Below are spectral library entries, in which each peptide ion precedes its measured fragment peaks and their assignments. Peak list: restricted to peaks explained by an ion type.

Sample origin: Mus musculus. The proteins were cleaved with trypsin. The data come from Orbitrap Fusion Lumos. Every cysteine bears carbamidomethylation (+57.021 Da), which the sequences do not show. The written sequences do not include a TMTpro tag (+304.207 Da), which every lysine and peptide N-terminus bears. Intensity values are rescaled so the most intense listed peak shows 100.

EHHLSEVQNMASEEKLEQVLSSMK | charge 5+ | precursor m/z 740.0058
m/z 101.072 I 11 (imm(Q))
m/z 102.056 I 14 (imm(E))
m/z 104.053 I 31 (imm(M))
m/z 110.072 I 27 (imm(H))
m/z 305.215 I 23 (tag ion)
m/z 354.692 I 20 (b3^2+)
m/z 411.235 I 19 (b4^2+)
m/z 434.262 I 10 (b1)
m/z 451.323 I 71 (y1)
m/z 454.751 I 9 (b5^2+)
m/z 510.267 I 15 (b6-18^2+)
m/z 519.271 I 34 (b6^2+)
m/z 568.805 I 32 (b7^2+)
m/z 571.316 I 25 (b2)
m/z 582.364 I 30 (y2)
m/z 632.833 I 36 (b8^2+)
m/z 669.395 I 32 (y3)
m/z 675.434 I 10 (internal EKL)
m/z 689.857 I 100 (b9^2+)
m/z 708.372 I 14 (b3)
m/z 755.385 I 27 (b10^2+)
m/z 756.424 I 51 (y4)
m/z 778.433 I 16 (internal SEEK)
m/z 786.743 I 13 (b15^3+)
m/z 787.081 I 23 (b15^3+ isotope)
m/z 790.888 I 22 (b11^2+)
m/z 821.462 I 10 (b4)
m/z 825.420 I 14 (b12-18^2+)
m/z 869.515 I 15 (y5)
Confidence in the match: fairly high

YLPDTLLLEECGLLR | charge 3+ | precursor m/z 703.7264
m/z 175.120 I 21 (y1)
m/z 213.087 I 13 (internal PD)
m/z 215.140 I 6 (internal TL)
m/z 296.125 I 16 (internal PDT-18)
m/z 314.138 I 10 (internal PDT)
m/z 331.146 I 6 (internal CGL)
m/z 458.307 I 9 (y4)
m/z 468.278 I 32 (b1)
m/z 553.366 I 9 (a2)
m/z 581.362 I 100 (b2)
m/z 618.335 I 25 (y5)
m/z 747.379 I 32 (y6)
m/z 793.445 I 39 (b4)
m/z 894.490 I 40 (b5)
m/z 989.516 I 46 (y8)
m/z 1007.581 I 15 (b6)
m/z 1102.598 I 20 (y9)
Confidence in the match: high

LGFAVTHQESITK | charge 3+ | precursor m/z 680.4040
m/z 110.072 I 100 (imm(H))
m/z 120.082 I 12 (imm(F))
m/z 239.116 I 8 (internal TH)
m/z 266.127 I 6 (internal HQ)
m/z 305.217 I 15 (tag ion)
m/z 390.309 I 6 (a1)
m/z 418.302 I 14 (b1)
m/z 451.322 I 34 (y1)
m/z 475.321 I 11 (b2)
m/z 506.801 I 6 (b7-18^2+)
m/z 515.808 I 6 (b7^2+)
m/z 552.372 I 43 (y2)
m/z 579.835 I 12 (b8^2+)
m/z 594.396 I 7 (a3)
m/z 622.390 I 25 (b3)
m/z 644.354 I 8 (b9^2+)
m/z 665.449 I 14 (y3)
m/z 687.877 I 8 (b10^2+)
m/z 693.429 I 65 (b4)
m/z 752.489 I 18 (y4)
m/z 792.497 I 38 (b5)
m/z 875.531 I 19 (b6-18)
m/z 881.528 I 16 (y5)
m/z 893.542 I 40 (b6)
m/z 992.544 I 7 (y6-17)
m/z 1009.594 I 10 (y6)
Confidence in the match: high

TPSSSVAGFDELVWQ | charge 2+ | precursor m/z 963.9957
m/z 120.081 I 52 (imm(F))
m/z 147.077 I 41 (y1)
m/z 159.092 I 63 (imm(W))
m/z 205.099 I 15 (internal GF)
m/z 245.079 I 29 (internal DE)
m/z 263.103 I 19 (internal FD)
m/z 286.157 I 11 (internal VW)
m/z 305.214 I 12 (tag ion)
m/z 316.131 I 60 (y2-17)
m/z 320.125 I 20 (internal GFD)
m/z 333.157 I 59 (y2)
m/z 358.162 I 9 (internal DEL)
m/z 391.164 I 22 (internal AGFD)
m/z 406.265 I 100 (b1)
m/z 590.353 I 18 (b3)
m/z 659.377 I 12 (b4-18)
m/z 677.385 I 20 (b4)
m/z 746.406 I 59 (b5-18)
m/z 764.418 I 84 (b5)
m/z 835.488 I 23 (a6)
m/z 845.478 I 27 (b6-18)
m/z 863.485 I 82 (b6)
m/z 934.523 I 76 (b7)
m/z 991.539 I 63 (b8)
m/z 1110.621 I 11 (a9)
m/z 1138.607 I 14 (b9)
m/z 1253.642 I 19 (b10)
Confidence in the match: high